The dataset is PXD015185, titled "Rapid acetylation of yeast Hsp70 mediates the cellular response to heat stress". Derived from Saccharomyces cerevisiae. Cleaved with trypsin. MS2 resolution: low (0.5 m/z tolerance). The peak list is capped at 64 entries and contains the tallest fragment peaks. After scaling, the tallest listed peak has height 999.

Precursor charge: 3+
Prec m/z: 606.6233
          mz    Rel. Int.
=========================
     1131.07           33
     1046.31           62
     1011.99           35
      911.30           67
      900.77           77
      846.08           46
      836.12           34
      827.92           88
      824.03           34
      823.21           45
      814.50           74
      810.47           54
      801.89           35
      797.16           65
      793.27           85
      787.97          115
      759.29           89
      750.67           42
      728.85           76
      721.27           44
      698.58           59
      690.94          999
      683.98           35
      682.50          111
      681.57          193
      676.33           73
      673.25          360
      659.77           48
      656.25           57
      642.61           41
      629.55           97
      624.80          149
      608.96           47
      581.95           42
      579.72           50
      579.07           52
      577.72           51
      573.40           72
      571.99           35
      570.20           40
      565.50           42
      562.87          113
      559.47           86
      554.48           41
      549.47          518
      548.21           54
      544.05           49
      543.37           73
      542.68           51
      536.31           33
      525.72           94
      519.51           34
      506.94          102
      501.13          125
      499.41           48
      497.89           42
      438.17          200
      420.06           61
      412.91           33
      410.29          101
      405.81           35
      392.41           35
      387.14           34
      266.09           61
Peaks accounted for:
| m/z | ion |
|---|---|
| 559.47 | y5 |
| 673.25 | y6 |
| 810.47 | y7 |
| 911.30 | y8 |
| 506.94 | y9++ |
| 690.94 | y13++ |
| 759.29 | y14++ |
| 787.97 | y15++ |
| 525.72 | y15+++ |
| 549.47 | y16+++ |
| 438.17 | b5 |
| 573.40 | b12++ |
| 656.25 | y6-NH3 |
| 410.29 | a5 |
| 793.27 | b16++ or y7-NH3 |
Shortlist:
1) GDAGHPSIATTHNHSTSK (0.99)
Mods: none
Molecular formula: C74H116N26O28
Theoretical neutral mass: 1816.8452 Da
Precursor mass error: +1.6 ppm
Matched intensity: 51%
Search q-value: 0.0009
From protein: Protein HBT1 (HBT1, Q07653)
Species: Saccharomyces cerevisiae
Neutral mass: 1816.848 Da